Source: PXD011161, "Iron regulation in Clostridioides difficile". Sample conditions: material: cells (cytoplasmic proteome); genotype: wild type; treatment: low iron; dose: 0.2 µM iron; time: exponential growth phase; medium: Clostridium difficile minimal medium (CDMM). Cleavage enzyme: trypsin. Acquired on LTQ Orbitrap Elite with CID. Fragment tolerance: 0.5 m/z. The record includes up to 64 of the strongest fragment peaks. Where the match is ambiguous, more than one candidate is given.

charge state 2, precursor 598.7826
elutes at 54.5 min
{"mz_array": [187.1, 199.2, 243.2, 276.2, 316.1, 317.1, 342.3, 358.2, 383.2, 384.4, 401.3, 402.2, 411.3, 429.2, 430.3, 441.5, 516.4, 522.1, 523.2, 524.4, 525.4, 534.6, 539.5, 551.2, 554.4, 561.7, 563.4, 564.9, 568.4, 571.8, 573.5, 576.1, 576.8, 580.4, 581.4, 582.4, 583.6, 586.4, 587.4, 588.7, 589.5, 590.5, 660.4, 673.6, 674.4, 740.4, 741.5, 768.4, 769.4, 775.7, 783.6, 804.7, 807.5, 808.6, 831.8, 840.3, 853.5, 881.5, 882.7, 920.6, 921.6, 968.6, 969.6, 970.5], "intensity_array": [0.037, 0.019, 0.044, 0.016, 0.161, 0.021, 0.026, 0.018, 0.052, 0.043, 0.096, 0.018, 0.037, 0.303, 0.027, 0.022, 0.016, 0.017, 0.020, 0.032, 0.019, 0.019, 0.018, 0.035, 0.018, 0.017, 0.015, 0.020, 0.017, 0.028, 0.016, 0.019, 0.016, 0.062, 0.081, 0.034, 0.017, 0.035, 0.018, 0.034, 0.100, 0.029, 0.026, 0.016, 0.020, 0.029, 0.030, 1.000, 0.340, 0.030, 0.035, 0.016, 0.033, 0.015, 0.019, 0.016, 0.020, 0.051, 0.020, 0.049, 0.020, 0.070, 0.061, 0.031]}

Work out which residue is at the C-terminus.
Arginine, i.e. R.

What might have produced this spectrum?
ADEIPFDYAR
Est. probability: 0.98
Close rivals: none found

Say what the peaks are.
187.1 b2, 316.1 b3, 401.3 a4, 411.3 b4-18, 429.2 b4, 430.3 b4 isotope, 441.5 y7^2+, 524.4 y4, 589.5 precursor-18^2+, 768.4 y6, 769.4 y6 isotope, 881.5 y7, 882.7 y7 isotope